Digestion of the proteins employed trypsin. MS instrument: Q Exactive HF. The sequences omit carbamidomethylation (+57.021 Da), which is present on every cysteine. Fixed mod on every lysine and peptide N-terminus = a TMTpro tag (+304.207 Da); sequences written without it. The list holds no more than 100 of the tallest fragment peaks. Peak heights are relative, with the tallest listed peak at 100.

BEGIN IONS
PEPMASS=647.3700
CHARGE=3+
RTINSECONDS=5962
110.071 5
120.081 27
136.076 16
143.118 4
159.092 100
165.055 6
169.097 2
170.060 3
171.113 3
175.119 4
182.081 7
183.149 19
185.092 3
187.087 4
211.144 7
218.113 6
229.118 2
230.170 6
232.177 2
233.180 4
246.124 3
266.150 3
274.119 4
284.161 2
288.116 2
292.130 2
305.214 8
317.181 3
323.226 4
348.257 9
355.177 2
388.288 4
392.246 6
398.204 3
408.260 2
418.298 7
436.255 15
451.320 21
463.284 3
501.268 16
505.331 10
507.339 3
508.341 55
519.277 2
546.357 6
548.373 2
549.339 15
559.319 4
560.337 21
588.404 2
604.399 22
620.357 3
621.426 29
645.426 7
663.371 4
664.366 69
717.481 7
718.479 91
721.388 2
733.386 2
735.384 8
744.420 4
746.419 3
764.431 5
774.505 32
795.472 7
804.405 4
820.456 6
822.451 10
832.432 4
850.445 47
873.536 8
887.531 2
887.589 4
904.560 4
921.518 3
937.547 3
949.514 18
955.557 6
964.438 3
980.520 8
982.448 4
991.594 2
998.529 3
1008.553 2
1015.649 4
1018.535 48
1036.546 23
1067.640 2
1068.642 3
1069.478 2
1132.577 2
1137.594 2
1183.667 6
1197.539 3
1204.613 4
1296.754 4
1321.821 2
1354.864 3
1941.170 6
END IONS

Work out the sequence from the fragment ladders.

The precursor is at m/z 647.3700, its charge is 3+, and its neutral mass is 1939.088 Da.

y series from the C-terminal end, starting value H2O + H+ (19.018):
y1 451.320: +432.302 = K(+304.21)
y2 508.341: +57.021 = G
y3 621.426: +113.085 = L/I
y4 718.479: +97.053 = P
y5 904.560: +186.081 = W
y6 991.594: +87.034 = S
Going from the last y ion to the whole peptide (MH+): 948.50 = residues left unassigned

b series, N-terminal residue first, counted from a proton (1.007):
b1 436.255: +435.248 = M with the terminal +304.21
b2 549.339: +113.084 = L/I
b3 664.366: +115.027 = D
b4 850.445: +186.079 = W
b5 949.514: +99.069 = V
b6 1036.546: +87.032 = S

The sequence assigned to this spectrum is MIDWVSWPLGK, and its computed mass is 1939.089 Da. Note that the steps do not separate L from I.

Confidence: very high, 99%
Peak labels: imm W (159.092) | y4 (718.479) | b3 (664.366) | y2 (508.341) | b6-H2O (1018.535) | b4 (850.445) | y3 (621.426) | b6 (1036.546) | y3-NH3 (604.399) | y1 (451.320) | int PL-CO (183.149) | b5 (949.514) | b1 (436.255) | b2 (549.339) | a4 (822.451) | tag ion (305.214) | int PL (211.144) | int SW (274.119) | b4-H2O (832.432) | y10-NH3++ (744.420) | int LG-CO (143.118) | b7-H2O (1204.613) | y5 (904.560) | int SW-CO (246.124) | a5 (921.518) | int LG (171.113) | a6 (1008.553) | a1 (408.260) | y5-NH3 (887.531) | y6 (991.594) | int ID (229.118)